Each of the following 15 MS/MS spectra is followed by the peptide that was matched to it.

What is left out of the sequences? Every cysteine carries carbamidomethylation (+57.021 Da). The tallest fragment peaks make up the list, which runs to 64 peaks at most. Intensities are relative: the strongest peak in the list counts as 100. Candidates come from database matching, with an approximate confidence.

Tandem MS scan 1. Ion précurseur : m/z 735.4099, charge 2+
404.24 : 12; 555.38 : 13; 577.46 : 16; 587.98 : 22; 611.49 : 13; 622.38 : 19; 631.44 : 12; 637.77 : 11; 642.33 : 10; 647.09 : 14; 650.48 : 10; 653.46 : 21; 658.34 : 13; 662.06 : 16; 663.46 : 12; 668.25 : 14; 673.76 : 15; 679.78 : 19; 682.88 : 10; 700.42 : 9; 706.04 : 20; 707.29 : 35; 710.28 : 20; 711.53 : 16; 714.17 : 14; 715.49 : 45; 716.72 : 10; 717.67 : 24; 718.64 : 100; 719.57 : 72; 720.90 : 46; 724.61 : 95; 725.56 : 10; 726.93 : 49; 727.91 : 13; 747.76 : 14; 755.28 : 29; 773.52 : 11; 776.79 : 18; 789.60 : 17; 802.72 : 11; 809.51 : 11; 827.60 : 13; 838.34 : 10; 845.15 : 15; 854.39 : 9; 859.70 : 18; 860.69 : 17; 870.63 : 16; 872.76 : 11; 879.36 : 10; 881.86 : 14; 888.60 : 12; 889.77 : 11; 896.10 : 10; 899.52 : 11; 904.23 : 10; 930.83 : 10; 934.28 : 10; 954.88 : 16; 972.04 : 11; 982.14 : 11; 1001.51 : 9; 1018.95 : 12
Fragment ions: {"611.49": "b6", "668.25": "b7 +G", "650.48": "b7-H2O", "707.29": "b8-H2O"}
Proposed peptides:
#1 DLVVLAGGPSWTVR [probable]
Elemental formula: C67H108N18O19
Calculated monoisotopic mass: 1468.8038 Da

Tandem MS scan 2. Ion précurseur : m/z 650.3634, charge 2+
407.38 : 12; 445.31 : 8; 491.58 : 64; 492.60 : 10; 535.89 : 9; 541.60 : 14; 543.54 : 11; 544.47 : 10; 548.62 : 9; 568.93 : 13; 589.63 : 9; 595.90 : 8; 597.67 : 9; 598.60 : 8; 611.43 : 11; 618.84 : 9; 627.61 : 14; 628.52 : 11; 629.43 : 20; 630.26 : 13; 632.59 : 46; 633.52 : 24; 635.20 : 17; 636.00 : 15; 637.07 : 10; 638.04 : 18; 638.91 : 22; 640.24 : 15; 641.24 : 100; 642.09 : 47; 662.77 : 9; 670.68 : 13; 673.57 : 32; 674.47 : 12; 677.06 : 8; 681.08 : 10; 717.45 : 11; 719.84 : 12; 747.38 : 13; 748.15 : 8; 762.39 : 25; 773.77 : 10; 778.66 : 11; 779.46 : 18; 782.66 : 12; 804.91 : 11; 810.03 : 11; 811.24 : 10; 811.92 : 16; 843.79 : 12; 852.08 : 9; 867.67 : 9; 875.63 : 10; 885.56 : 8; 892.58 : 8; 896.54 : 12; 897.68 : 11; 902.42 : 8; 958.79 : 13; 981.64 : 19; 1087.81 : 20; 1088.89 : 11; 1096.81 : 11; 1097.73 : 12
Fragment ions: {"445.31": "y5", "673.57": "y7 +EV", "843.79": "y9 +GI", "958.79": "y10 +D", "1087.81": "y11 +E", "627.61": "b6", "641.24": "parent-H2O 2+", "674.47": "y7 13C", "1088.89": "y11 13C"}
Proposed peptides:
#1 VIEDGIEVGAAVK [probable]
Elemental formula: C57H98N14O20
Calculated monoisotopic mass: 1298.7082 Da

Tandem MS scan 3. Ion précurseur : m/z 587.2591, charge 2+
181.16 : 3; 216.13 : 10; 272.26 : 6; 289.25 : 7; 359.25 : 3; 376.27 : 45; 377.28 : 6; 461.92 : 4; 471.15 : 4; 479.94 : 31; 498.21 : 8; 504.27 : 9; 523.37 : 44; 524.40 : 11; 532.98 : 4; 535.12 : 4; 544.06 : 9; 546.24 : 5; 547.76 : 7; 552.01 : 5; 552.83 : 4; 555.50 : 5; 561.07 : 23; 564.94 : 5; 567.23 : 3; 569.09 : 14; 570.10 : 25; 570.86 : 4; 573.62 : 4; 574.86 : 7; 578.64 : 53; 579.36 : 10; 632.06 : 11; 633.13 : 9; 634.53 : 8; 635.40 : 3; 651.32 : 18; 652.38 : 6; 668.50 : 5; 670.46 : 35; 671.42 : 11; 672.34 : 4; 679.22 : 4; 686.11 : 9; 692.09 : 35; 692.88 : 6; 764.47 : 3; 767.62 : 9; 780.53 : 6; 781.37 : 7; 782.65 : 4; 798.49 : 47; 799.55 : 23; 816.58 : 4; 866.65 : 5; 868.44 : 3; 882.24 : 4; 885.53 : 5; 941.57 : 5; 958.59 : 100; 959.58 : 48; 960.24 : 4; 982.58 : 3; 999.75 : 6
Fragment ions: {"289.25": "y2 +NR", "523.37": "y4 +FS", "670.46": "y5 +F", "798.49": "y6 +Q", "958.59": "y7 +C", "479.94": "y7 2+", "544.06": "y8 2+ +Q", "216.13": "b2 +SQ", "504.27": "b4 +CQ", "651.32": "b5 +F", "885.53": "b7 +FS", "272.26": "y2-NH3", "941.57": "y7-NH3", "868.44": "b7-NH3", "376.27": "y3 or b3", "578.64": "parent-H2O 2+", "524.40": "y4 13C", "671.42": "y5 13C", "799.55": "y6 13C", "959.58": "y7 13C"}
Proposed peptides:
#1 SQCQFFSNR [secure]
Elemental formula: C49H72N16O16S
Calculated monoisotopic mass: 1172.5033 Da

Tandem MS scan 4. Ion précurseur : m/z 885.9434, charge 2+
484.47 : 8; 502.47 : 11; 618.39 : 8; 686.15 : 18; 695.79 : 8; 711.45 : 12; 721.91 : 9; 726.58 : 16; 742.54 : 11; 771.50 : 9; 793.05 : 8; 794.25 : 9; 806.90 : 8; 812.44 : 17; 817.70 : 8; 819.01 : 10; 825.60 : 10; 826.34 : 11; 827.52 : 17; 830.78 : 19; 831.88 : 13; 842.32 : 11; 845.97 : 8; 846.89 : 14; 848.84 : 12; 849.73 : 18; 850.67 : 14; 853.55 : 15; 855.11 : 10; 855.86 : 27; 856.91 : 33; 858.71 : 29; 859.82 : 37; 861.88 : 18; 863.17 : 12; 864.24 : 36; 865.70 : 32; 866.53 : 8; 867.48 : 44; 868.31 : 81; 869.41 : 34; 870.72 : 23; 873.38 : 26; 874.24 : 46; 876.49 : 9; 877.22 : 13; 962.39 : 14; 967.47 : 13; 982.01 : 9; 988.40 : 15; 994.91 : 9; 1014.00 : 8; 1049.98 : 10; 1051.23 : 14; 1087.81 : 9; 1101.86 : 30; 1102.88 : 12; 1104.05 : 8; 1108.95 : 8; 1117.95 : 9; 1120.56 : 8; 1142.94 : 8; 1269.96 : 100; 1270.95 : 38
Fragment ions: {"1101.86": "y10", "1269.96": "y12 +PA", "686.15": "y13 2+ +T", "502.47": "b5", "484.47": "b5-H2O", "877.22": "parent-H2O 2+", "1102.88": "y10 13C", "1270.95": "y12 13C"}
Proposed peptides:
#1 ELASTPAPTEADLEQAK [probable]
Elemental formula: C75H123N19O30
Calculated monoisotopic mass: 1769.8683 Da

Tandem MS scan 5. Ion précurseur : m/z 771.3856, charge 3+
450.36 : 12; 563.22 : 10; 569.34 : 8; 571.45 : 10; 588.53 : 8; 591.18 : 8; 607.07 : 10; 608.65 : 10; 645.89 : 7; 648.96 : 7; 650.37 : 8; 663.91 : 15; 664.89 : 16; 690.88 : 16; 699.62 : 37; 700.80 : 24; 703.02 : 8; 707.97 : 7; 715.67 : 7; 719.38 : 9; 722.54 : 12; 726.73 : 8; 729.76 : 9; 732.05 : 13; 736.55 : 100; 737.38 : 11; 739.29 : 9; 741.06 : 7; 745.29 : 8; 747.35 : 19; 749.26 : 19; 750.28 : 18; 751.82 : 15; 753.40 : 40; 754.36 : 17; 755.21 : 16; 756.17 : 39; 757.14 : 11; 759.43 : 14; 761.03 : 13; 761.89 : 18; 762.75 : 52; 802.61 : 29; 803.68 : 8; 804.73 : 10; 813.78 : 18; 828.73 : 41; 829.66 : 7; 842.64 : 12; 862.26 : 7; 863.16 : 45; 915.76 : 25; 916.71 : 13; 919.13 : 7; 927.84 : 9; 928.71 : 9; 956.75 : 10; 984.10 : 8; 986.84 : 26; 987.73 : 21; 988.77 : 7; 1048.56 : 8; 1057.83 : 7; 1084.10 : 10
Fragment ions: {"588.53": "y5", "802.61": "y7 +DV", "915.76": "y8 +I", "986.84": "y9 +A", "663.91": "b13 2+", "699.62": "b14 2+ +A", "756.17": "b15 2+ +I", "813.78": "b16 2+ +D", "863.16": "b17 2+ +V", "927.84": "b18 2+ +E", "984.10": "b19 2+ +I", "804.73": "b16-H2O 2+", "571.45": "b11 2+ or y5-NH3", "722.54": "b6 or y15 2+", "803.68": "y7 13C", "916.71": "y8 13C"}
Proposed peptides:
#1 IM(+15.99)VHQPM(+15.99)GGASGQAIDVEIQAK [probable]
Elemental formula: C97H162N28O33S2
Calculated monoisotopic mass: 2311.1301 Da

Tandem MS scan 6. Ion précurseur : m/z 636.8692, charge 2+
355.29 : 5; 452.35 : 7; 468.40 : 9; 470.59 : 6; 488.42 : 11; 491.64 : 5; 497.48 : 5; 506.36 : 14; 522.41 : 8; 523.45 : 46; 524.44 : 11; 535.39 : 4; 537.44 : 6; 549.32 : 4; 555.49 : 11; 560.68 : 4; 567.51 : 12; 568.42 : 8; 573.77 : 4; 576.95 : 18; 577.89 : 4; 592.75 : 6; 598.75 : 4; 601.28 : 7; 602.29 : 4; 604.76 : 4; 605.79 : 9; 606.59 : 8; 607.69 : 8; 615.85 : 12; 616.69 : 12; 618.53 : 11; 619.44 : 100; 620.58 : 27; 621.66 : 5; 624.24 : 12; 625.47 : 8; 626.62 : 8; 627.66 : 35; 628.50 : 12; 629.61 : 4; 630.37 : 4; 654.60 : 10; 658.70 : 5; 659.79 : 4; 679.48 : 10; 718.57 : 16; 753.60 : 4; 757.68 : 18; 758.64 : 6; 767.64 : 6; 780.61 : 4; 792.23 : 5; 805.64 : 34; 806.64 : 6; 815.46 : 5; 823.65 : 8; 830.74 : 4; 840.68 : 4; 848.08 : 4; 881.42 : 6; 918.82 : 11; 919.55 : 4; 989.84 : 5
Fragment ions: {"522.41": "y4", "619.44": "y5 +P", "718.57": "y6 +V", "805.64": "y7 +S", "355.29": "b4", "468.40": "b5 +L", "555.49": "b6 +S", "654.60": "b7 +V", "537.44": "b6-H2O", "627.66": "parent-H2O 2+", "620.58": "y5 13C", "806.64": "y7 13C"}
Proposed peptides:
#1 ALVALSVPYSPR [secure]
Elemental formula: C59H97N15O16
Calculated monoisotopic mass: 1271.7238 Da

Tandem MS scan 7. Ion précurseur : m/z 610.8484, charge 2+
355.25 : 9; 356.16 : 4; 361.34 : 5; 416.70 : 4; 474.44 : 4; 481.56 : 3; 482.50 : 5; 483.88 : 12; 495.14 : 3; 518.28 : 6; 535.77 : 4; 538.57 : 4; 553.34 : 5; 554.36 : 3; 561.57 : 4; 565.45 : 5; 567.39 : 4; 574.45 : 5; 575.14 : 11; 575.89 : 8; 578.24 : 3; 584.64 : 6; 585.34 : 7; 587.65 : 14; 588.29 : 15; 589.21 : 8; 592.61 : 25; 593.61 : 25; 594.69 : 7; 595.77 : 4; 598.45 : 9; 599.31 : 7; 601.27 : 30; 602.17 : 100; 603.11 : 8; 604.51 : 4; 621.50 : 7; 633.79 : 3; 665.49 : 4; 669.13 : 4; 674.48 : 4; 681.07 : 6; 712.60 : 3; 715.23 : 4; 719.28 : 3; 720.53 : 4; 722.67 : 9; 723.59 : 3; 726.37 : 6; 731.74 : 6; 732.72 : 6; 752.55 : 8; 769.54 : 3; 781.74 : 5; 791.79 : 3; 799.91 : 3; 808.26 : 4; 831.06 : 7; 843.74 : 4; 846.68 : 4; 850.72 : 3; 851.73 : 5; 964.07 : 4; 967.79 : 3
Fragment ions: {"361.34": "y3 +TIK", "474.44": "y4 +I", "621.50": "y5 +F", "722.67": "y6 +T", "602.17": "parent-H2O 2+", "723.59": "y6 13C"}
Proposed peptides:
#1 QEIQTFITIK [probable]
Elemental formula: C56H93N13O17
Calculated monoisotopic mass: 1219.6812 Da

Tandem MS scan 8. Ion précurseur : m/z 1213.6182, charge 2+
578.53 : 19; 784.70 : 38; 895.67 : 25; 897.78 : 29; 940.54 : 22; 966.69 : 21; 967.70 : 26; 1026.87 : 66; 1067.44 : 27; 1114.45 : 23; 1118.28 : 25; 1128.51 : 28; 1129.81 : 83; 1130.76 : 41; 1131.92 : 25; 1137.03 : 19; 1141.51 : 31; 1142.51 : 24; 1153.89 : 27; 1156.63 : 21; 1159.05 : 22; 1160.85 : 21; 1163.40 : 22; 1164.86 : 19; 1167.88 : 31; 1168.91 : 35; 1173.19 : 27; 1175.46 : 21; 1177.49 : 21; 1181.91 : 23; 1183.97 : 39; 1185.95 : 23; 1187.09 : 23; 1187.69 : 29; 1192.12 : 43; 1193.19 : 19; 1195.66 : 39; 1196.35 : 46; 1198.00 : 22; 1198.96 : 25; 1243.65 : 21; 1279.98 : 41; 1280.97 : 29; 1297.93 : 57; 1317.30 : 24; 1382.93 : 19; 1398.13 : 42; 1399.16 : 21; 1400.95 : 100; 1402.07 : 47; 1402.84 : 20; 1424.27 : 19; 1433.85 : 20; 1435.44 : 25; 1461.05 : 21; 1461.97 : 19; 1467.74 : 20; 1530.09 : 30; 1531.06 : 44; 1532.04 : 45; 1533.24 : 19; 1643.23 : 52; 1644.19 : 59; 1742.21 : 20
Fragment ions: {"578.53": "y5", "895.67": "y8 +GFI", "966.69": "y9 +A", "1129.81": "y10 +Y", "1400.95": "y13 +GTI", "1530.09": "y14 +E", "1643.23": "y15 +L", "1742.21": "y16 +V", "784.70": "b7", "897.78": "b8 +L", "1026.87": "b9 +E", "1297.93": "b12 +GTI", "1461.05": "b13 +Y", "1382.93": "y13-H2O", "1279.98": "b12-H2O", "1130.76": "y10 13C", "1280.97": "b12-H2O 13C", "1402.07": "y13 13C", "1461.97": "b13 13C", "1644.19": "y15 13C"}
Proposed peptides:
#1 ASELFHVLEGTIYAGFITTDNK [probable]
Elemental formula: C111H168N26O35
Calculated monoisotopic mass: 2425.2165 Da

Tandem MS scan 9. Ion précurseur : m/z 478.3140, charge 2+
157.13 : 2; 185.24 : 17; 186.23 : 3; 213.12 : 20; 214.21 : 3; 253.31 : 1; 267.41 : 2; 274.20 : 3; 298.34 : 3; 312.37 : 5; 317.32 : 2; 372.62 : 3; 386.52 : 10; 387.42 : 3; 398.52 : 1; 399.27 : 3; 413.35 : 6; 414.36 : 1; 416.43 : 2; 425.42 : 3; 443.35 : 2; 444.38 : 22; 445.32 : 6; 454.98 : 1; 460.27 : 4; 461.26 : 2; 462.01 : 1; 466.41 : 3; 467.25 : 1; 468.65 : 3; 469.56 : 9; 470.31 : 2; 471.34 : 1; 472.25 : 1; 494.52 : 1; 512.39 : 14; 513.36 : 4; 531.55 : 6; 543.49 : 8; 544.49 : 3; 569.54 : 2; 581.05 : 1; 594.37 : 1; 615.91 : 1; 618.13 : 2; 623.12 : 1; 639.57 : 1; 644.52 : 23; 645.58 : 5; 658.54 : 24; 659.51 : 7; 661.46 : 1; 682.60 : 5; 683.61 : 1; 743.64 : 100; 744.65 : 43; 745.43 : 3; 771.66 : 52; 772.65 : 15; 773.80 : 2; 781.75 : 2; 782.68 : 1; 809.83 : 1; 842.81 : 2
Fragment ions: {"531.55": "y5", "644.52": "y6 +L", "743.64": "y7 +V", "842.81": "y8 +V", "213.12": "b2 +LV", "312.37": "b3 +V", "425.42": "b4 +L", "185.24": "a2", "512.39": "a5", "469.56": "parent-H2O 2+", "645.58": "y6 13C", "744.65": "y7 13C"}
Proposed peptides:
#1 LVVLDVGLK [secure]
Elemental formula: C45H82N10O12
Calculated monoisotopic mass: 954.6114 Da

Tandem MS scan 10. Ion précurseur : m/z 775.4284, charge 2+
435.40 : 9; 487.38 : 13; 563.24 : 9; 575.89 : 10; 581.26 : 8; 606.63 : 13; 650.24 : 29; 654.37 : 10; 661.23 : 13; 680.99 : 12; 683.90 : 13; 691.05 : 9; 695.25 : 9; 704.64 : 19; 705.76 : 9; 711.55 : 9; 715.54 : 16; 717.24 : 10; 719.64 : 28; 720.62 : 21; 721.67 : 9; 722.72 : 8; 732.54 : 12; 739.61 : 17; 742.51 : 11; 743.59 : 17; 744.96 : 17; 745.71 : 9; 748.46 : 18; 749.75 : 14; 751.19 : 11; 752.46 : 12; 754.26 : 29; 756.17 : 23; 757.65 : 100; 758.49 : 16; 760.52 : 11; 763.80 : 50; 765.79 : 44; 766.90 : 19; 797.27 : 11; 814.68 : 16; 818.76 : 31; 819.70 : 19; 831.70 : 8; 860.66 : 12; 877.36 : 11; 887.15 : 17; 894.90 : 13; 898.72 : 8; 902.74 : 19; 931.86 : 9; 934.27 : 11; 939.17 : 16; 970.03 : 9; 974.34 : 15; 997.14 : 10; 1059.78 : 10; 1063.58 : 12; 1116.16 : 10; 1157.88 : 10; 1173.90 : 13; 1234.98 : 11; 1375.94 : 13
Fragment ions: {"435.40": "y3 +FLR", "818.76": "y7", "704.64": "y13 2+", "732.54": "b8", "819.70": "y7 13C"}
Proposed peptides:
#1 AASFGANLVNGLFLR [secure]
Elemental formula: C71H112N20O19
Calculated monoisotopic mass: 1548.8413 Da

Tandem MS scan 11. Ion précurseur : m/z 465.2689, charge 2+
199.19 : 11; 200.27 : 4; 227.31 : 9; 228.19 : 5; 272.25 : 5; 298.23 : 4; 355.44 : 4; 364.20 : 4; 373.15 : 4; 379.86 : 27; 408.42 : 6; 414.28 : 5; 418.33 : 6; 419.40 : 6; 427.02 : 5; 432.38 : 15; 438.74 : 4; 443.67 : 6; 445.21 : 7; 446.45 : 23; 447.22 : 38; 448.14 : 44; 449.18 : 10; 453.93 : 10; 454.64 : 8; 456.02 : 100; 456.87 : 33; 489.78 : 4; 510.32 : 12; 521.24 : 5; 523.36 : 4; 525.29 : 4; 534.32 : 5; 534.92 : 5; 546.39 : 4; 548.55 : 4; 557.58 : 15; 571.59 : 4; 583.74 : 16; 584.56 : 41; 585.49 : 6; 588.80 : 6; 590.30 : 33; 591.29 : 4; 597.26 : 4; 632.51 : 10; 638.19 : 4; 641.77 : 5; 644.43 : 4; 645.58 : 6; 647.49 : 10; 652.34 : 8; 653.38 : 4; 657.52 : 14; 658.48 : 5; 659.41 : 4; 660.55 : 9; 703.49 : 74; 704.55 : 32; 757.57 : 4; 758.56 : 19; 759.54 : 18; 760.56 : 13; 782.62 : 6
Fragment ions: {"418.33": "y4", "632.51": "y6 +DV", "703.49": "y7 +A", "227.31": "b2 +IL", "298.23": "b3 +A", "199.19": "a2", "456.02": "parent-H2O 2+", "704.55": "y7 13C"}
Proposed peptides:
#1 ILADVAEAK [probable]
Elemental formula: C41H72N10O14
Calculated monoisotopic mass: 928.5229 Da

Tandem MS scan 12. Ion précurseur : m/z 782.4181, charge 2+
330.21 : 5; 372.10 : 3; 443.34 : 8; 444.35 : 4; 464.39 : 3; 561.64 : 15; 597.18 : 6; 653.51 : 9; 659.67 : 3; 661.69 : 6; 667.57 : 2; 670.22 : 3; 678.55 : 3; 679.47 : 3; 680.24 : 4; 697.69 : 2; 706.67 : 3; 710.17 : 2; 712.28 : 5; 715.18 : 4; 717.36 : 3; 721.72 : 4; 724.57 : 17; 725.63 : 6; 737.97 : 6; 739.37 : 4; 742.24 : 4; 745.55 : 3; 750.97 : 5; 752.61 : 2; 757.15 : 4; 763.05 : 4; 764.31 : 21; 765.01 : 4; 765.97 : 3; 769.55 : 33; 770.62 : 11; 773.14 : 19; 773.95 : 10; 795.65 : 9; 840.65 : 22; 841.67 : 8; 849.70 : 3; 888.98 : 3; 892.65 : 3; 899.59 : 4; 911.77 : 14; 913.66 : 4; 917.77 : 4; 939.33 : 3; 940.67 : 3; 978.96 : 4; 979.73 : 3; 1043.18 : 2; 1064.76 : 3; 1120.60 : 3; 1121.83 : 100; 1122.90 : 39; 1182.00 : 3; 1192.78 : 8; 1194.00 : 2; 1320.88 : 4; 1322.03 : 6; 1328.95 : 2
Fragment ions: {"769.55": "y7", "840.65": "y8 +A", "911.77": "y9 +A", "1121.83": "y11 +PL", "561.64": "y11 2+", "1192.78": "y12 +A", "443.34": "b4", "653.51": "b6 +PL", "724.57": "b7 +A", "795.65": "b8 +A", "892.65": "b9 +P", "1320.88": "b13", "752.61": "y7-NH3", "725.63": "b7 13C", "770.62": "y7 13C", "841.67": "y8 13C", "1122.90": "y11 13C"}
Proposed peptides:
#1 IEEAPLAAPIDEAPK [secure]
Elemental formula: C70H114N16O24
Calculated monoisotopic mass: 1562.8192 Da

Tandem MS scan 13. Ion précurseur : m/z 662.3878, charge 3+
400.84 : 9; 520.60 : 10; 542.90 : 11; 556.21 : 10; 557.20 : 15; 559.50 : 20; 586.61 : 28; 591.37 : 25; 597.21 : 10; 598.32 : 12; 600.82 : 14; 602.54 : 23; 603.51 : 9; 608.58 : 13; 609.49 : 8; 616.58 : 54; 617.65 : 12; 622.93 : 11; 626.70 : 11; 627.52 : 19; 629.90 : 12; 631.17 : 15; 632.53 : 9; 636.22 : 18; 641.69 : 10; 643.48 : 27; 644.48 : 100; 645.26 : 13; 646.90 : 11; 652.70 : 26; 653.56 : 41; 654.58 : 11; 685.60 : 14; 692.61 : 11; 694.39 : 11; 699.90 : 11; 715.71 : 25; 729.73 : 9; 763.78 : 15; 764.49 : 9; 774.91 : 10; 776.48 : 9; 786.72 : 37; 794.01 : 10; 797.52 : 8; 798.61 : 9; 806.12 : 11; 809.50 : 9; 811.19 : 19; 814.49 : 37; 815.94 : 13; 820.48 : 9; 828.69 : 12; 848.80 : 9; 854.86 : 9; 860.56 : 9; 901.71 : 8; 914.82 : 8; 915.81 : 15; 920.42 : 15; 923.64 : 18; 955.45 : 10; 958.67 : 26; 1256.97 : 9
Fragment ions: {"559.50": "y5", "616.58": "y6 +G", "729.73": "y7 +L", "786.72": "y8 +G", "914.82": "y9 +Q", "586.61": "y12 2+ +SGL", "636.22": "y13 2+ +V", "692.61": "y14 2+ +L", "602.54": "b6", "715.71": "b7 +L", "814.49": "b8 +V", "901.71": "b9 +S", "958.67": "b10 +G", "600.82": "b12 2+ +LQ", "1256.97": "b13 +G", "685.60": "b14 2+ +L", "763.78": "b16 2+ +GV", "920.42": "b19 2+ +EIA", "603.51": "b6 13C", "617.65": "y6 13C"}
Proposed peptides:
#1 LFGANVLVSGLQGLGVEIAK [secure]
Elemental formula: C91H153N23O26
Calculated monoisotopic mass: 1984.1357 Da

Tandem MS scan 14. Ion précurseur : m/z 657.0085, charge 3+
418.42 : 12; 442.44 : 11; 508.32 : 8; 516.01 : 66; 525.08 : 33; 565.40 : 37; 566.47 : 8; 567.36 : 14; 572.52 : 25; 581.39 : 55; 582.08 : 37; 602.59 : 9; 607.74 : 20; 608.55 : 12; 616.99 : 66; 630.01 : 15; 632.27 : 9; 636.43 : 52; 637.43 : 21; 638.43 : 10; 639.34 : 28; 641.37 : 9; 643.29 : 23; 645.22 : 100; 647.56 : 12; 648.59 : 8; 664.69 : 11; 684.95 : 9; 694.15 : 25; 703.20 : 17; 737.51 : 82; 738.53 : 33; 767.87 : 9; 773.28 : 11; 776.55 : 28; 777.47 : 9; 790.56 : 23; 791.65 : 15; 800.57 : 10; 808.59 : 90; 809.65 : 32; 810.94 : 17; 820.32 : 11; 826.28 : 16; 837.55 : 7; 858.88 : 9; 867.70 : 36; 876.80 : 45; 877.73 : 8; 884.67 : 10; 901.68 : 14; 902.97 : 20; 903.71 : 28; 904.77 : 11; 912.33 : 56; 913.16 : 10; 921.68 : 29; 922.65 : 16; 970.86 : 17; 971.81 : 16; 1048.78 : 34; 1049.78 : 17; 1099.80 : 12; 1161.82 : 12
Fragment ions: {"418.42": "y4", "565.40": "y5 +M(+15.99)", "636.43": "y6 +A", "737.51": "y7 +T", "808.59": "y8 +A", "921.68": "y9 +I", "800.57": "b7", "901.68": "b8 +T", "1048.78": "b9 +F", "525.08": "b9 2+", "1161.82": "b10 +I", "581.39": "b10 2+", "616.99": "b11 2+ +A", "703.20": "b13 2+ +TA", "776.55": "b14 2+ +M(+15.99)", "820.32": "b15 2+ +S", "876.80": "b16 2+ +I", "912.33": "b17 2+ +A", "790.56": "y8-H2O", "516.01": "b9-H2O 2+", "572.52": "b10-H2O 2+", "694.15": "b13-H2O 2+", "867.70": "b16-H2O 2+", "566.47": "y5 13C", "637.43": "y6 13C", "738.53": "y7 13C", "791.65": "y8-H2O 13C", "809.65": "y8 13C", "922.65": "y9 13C", "1049.78": "b9 13C"}
Proposed peptides:
#1 YHTDVLATFIATAM(+15.99)SIAK [secure]
Elemental formula: C89H141N21O27S
Calculated monoisotopic mass: 1968.0026 Da

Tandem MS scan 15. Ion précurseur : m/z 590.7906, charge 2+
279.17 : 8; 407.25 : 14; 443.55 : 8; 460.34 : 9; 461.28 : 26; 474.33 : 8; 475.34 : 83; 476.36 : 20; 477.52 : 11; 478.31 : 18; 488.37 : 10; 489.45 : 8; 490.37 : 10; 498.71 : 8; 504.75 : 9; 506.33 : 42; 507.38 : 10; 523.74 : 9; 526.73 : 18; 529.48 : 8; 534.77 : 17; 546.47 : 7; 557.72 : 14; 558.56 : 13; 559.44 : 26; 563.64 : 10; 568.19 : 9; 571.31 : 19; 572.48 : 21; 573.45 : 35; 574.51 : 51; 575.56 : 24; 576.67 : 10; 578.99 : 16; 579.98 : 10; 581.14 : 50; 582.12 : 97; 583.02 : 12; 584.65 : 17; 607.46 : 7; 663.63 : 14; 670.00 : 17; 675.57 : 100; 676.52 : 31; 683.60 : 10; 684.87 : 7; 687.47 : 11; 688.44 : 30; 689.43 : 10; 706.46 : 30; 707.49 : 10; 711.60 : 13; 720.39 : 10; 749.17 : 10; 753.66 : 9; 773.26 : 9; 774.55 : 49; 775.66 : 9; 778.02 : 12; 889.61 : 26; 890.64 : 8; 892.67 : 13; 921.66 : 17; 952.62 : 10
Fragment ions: {"475.34": "y3 +WNR", "574.51": "y4 +V", "675.57": "y5 +T", "774.55": "y6 +V", "889.61": "y7 +D", "407.25": "b4", "506.33": "b5 +V", "607.46": "b6 +T", "706.46": "b7 +V", "546.47": "y9-H2O 2+", "488.37": "b5-H2O", "688.44": "b7-H2O", "582.12": "parent-H2O 2+", "476.36": "y3 13C", "507.38": "b5 13C", "575.56": "y4 13C", "676.52": "y5 13C", "689.43": "b7-H2O 13C", "707.49": "b7 13C", "775.66": "y6 13C", "890.64": "y7 13C"}
Proposed peptides:
#1 AGYDVTVWNR [secure]
Elemental formula: C53H77N15O16
Calculated monoisotopic mass: 1179.5673 Da

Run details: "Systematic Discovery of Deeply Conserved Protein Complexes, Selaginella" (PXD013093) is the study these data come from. Sample from Selaginella moellendorffii. The proteins were cleaved with trypsin. The data come from Orbitrap Fusion Lumos. Fragments were measured at unit resolution, so match them within 0.5 m/z.